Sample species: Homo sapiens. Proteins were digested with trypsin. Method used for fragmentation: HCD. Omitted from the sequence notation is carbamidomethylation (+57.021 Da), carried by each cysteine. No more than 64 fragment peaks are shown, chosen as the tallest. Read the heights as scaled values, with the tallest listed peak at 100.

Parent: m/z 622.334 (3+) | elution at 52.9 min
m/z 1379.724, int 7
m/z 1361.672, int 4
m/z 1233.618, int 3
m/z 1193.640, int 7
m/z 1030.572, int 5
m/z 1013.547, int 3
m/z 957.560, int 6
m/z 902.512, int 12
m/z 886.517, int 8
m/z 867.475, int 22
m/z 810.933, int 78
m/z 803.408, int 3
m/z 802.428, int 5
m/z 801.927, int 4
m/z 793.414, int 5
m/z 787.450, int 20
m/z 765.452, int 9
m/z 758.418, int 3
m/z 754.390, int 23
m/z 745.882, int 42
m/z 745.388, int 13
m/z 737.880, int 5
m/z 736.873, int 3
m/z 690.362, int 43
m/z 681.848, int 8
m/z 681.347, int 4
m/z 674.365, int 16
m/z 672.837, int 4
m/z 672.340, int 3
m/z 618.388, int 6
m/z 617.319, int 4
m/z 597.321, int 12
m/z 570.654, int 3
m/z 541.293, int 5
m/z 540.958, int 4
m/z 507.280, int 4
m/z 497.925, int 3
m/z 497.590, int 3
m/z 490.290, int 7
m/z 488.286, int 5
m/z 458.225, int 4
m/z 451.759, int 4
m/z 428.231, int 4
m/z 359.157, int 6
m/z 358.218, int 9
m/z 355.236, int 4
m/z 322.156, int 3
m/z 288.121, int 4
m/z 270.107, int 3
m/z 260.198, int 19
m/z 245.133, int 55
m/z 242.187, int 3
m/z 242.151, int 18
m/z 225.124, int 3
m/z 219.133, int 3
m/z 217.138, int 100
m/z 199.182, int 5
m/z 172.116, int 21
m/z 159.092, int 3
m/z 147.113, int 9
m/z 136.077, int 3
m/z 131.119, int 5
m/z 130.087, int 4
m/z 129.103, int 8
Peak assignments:
ion	m/z
a2	217.14
y12++	810.93
b2	245.13
y10++	690.36
y11-NH3++	745.88
y11++	754.39
y13++	867.48
y2	260.20
internal-LQ	242.15
y11-H2O++	745.39
y9++	597.32
y7	902.51
b3	358.22
y6	765.45
y1	147.11
y10-NH3++	681.85
y1-H2O	129.10
y9	1193.64
y4	490.29
y10	1379.72
y5	618.39
y8	1030.57
internal-QHFK	541.29
y12-NH3++	802.43
y12+++	540.96
internal-LQW	428.23
y7++	451.76
internal-LLQ	355.24
y1-NH3	130.09
y12-H2O++	801.93
y8-NH3++	507.28
imm Y	136.08
b12++	803.41
imm W	159.09
y8-NH3	1013.55
y2-H2O	242.19
Sequence: MLLQWYQHFKTELK
Probability: 99%
Modified residues: none
Monoisotopic mass: 1863.9706 Da
Neutral mass: 1863.980 Da